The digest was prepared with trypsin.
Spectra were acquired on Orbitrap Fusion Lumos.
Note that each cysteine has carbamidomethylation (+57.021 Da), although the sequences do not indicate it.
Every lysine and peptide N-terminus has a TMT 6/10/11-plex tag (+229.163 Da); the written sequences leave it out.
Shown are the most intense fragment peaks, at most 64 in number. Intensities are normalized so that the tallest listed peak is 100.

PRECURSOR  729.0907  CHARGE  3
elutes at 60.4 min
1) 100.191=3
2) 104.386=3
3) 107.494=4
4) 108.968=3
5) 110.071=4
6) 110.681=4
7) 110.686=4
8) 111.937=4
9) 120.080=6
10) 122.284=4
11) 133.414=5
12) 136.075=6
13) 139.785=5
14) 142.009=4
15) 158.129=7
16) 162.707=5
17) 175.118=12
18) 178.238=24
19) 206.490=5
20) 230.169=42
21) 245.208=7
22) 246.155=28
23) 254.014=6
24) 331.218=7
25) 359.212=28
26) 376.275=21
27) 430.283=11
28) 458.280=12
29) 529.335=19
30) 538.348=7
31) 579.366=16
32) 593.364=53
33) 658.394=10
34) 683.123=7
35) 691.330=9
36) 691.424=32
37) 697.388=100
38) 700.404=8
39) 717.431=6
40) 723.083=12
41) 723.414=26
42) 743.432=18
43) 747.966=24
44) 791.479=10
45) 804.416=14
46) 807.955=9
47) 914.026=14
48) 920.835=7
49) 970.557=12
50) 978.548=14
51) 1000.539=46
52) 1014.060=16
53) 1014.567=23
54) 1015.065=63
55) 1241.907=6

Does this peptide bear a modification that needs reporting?
None.

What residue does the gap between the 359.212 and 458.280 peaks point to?
Delta = 99.068; match: valine (V) (residue mass 99.068).

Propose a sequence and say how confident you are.
EVLEKQPVLSQTEAR, 99%

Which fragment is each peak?
ion	m/z
y1	175.118
y2	246.155
y6	691.330
y7	804.416
y9	1000.539
y11^2+	743.432
y12^2+	807.955
y14^2+	914.026
b1	359.212
b2	458.280
b4	700.404
b5^2+	529.335
b6^2+	593.364
b8^2+	691.424
b9^2+	747.966
b10^2+	791.479
b13^2+	970.557
a1	331.218
a2	430.283
parent-H2O^3+	723.083
parent-NH3^3+	723.414
whole tag	230.169